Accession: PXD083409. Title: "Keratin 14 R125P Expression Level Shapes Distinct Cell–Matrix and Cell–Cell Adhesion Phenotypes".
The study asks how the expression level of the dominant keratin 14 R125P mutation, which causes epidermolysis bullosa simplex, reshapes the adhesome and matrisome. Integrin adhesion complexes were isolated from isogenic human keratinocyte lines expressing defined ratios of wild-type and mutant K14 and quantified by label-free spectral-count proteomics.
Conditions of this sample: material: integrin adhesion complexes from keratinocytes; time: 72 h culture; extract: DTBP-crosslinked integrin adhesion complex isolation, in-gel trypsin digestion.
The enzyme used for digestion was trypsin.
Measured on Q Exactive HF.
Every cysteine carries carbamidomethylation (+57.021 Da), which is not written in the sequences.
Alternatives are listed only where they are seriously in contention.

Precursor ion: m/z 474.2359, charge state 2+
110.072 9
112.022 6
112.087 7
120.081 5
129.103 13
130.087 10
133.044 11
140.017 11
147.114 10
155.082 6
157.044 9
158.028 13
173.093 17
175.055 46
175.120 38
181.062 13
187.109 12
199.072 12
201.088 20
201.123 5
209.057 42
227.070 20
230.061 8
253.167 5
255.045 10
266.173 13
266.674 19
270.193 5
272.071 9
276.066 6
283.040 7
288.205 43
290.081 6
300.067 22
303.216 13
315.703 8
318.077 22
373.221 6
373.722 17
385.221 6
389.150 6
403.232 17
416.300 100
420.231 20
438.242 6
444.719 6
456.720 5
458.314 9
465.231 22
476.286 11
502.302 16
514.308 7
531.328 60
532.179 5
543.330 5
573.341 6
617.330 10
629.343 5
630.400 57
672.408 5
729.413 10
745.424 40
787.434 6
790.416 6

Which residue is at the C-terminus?
That is lysine (K).

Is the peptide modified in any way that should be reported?
Yes, record acetylation on the N-terminus.

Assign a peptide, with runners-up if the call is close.
(ac)-CDVDIRK, probability 0.85

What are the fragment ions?
immonium R-NH3 at 112.09, y(1)-H2O at 129.10, y(1)-NH3 at 130.09, immonium C(cam) at 133.04, y(1) at 147.11, a(1) at 175.06, internal IR at 270.19, a(2) at 290.08, b(2)-H2O at 300.07, y(2) at 303.22, y(5)²⁺ at 315.70, b(2) at 318.08, y(6)²⁺ at 373.22, internal DIR at 385.22, a(3) at 389.15, y(3) at 416.30, parent-H2O²⁺ at 465.23, y(4)-NH3 at 514.31, y(4) at 531.33, b(4) at 532.18, y(5) at 630.40, y(6) at 745.42

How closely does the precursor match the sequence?
The theoretical value, m/z 474.2344, yields a relative error of +3.2 ppm.